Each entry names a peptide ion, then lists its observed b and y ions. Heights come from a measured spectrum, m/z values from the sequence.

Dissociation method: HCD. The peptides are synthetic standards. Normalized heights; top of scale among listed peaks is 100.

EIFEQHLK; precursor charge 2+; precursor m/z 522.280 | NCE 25
147.1128 (11) (y1)
243.1339 (24) (b2)
260.1969 (10) (y2)
327.6821 (2) (y5 2+)
390.2024 (2) (b3)
397.2558 (11) (y3)
401.2163 (48) (y6 2+)
457.7584 (9) (y7 2+)
519.2449 (1) (b4)
525.3143 (19) (y4)
654.3569 (32) (y5)
784.3624 (4) (b6)
801.4254 (100) (y6)
897.4465 (5) (b7)
914.5094 (1) (y7)

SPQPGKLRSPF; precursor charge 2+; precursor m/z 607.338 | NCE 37
166.0863 (2) (y1)
185.0921 (11) (b2)
263.1390 (5) (y2)
313.1506 (7) (b3)
402.7400 (2) (y7 2+)
451.2664 (12) (y8 2+)
563.8220 (2) (y10 2+)
619.3562 (9) (y5)
747.4512 (3) (y6)
804.4727 (15) (y7)
901.5254 (100) (y8)
1029.5840 (9) (y9)

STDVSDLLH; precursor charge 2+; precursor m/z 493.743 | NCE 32
156.0768 (100) (y1)
189.0870 (40) (b2)
269.1608 (38) (y2)
304.1139 (39) (b3)
382.2449 (11) (y3)
403.1823 (3) (b4)
490.2144 (2) (b5)
497.2718 (12) (y4)
584.3038 (64) (y5)
683.3723 (23) (y6)
798.3992 (52) (y7)

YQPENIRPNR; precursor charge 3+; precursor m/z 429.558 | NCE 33
175.1190 (14) (y1)
292.1292 (5) (b2)
385.2250 (9) (y6 2+)
386.2146 (6) (y3)
449.7463 (4) (y7 2+)
498.2727 (100) (y8 2+)

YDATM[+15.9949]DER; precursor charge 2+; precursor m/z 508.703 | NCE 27
175.1190 (12) (y1)
279.0975 (51) (b2)
304.1616 (45) (y2)
350.1347 (9) (b3)
369.6580 (11) (y6 2+)
419.1885 (21) (y3)
566.2239 (33) (y4)
667.2715 (54) (y5)
738.3087 (100) (y6)
853.3356 (53) (y7)

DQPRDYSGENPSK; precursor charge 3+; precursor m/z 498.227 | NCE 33
147.1128 (5) (y1)
234.1448 (4) (y2)
244.0928 (17) (b2)
331.1976 (22) (y3)
445.2405 (7) (y4)
460.1989 (4) (b8 2+)
574.2831 (2) (y5)
576.7676 (1) (y10 2+)
612.2736 (3) (b5)
625.2940 (100) (y11 2+)
631.3046 (11) (y6)
718.3366 (6) (y7)
775.3369 (2) (b6)
881.4000 (1) (y8)
919.3904 (17) (b8)
996.4269 (1) (y9)

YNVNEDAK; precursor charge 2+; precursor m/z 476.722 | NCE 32
147.1128 (19) (y1)
218.1499 (67) (y2)
278.1135 (92) (b2)
333.1768 (30) (y3)
377.1819 (5) (b3)
462.2195 (28) (y4)
576.2624 (78) (y5)
675.3308 (100) (y6)
789.3737 (67) (y7)